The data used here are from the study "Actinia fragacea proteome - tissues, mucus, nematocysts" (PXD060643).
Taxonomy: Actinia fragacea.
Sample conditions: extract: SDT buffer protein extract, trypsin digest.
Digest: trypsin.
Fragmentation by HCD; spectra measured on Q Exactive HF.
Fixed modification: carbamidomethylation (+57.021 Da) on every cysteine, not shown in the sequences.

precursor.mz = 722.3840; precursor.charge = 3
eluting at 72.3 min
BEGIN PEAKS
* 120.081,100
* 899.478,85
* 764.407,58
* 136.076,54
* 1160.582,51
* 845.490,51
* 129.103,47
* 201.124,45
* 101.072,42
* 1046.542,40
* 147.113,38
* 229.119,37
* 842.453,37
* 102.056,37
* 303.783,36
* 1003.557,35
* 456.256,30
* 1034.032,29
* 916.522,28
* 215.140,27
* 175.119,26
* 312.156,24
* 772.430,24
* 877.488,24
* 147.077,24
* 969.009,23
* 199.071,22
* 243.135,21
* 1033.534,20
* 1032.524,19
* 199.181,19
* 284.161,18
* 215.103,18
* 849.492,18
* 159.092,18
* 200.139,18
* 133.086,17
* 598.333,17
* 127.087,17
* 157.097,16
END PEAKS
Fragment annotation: 101.072 imm. Q, 102.056 imm. E, 120.081 imm. F, 136.076 imm. Y, 175.119 y1, 201.124 a2, 229.119 b2, 456.256 b4, 598.333 y4, 764.407 b7, 842.453 y6, 849.492 a8, 877.488 b8, 899.478 y7, 969.009 y16^2+, 1033.534 y17^2+, 1034.032 y17^2+ isotope, 1046.542 y8, 1160.582 y9
Best hit: VEARPPNIQNFGPFYLFR (prob. 99%)
PTMs: none | Calculated monoisotopic mass: 2164.1218 Da | Precursor mass error: +3.9 ppm | Explained intensity: 59% | From protein: Fibronectin type III domain-containing protein-like (LOC116286544, A0A6P8GZP3) | Order not shown by the fragments: A3-R4, P5-N7, P13-F14, Y15-F17